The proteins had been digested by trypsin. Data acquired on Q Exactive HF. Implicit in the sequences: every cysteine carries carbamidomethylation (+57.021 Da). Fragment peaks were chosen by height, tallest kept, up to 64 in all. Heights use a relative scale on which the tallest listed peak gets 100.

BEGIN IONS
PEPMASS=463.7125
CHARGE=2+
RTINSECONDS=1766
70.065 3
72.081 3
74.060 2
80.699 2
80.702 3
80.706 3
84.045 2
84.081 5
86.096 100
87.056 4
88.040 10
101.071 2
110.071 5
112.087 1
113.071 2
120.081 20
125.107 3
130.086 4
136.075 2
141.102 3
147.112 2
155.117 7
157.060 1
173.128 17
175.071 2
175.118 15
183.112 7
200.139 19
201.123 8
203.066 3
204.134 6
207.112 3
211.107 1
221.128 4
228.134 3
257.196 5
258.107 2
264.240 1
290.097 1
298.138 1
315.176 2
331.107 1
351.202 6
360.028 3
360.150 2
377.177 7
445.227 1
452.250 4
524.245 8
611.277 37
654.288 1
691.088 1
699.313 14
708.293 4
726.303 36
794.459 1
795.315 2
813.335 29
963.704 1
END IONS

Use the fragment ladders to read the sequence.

The precursor ion at m/z 463.7125 carries charge 2+, so its neutral mass is 925.410 Da.

y series, C-terminal end first, starting from the mass of water plus a proton (19.018):
y1 175.118: +156.100 = R
y3 377.177: +202.059 = tentatively A + M, or D + S, order unknown
y4 524.245: +147.068 = F
y5 611.277: +87.032 = S
y6 726.303: +115.026 = D
y7 813.335: +87.032 = S
Subtracting the last y ion from MH+: 113.08 = L/I

Result: LSDSF<202.059>R, incomplete where a mass is shown. Leu and Ile weigh the same, so both are written L.

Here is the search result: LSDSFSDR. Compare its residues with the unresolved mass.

202.059 Da is SD, whose residues add up to 202.059.
Whole peptide: calculated 925.414 Da, measured 925.410.

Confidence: very high
Labelled peaks: 86.10 imm. L/I, 88.04 imm. D, 112.09 imm. R-NH3, 120.08 imm. F, 173.13 a2, 175.07 internal-SD-CO, 175.12 y1, 183.11 b2-H2O, 201.12 b2, 203.07 internal-SD, 290.10 internal-SDS, 298.14 b3-H2O, 360.15 y3-NH3, 377.18 y3, 524.25 y4, 611.28 y5, 708.29 y6-H2O, 726.30 y6, 813.34 y7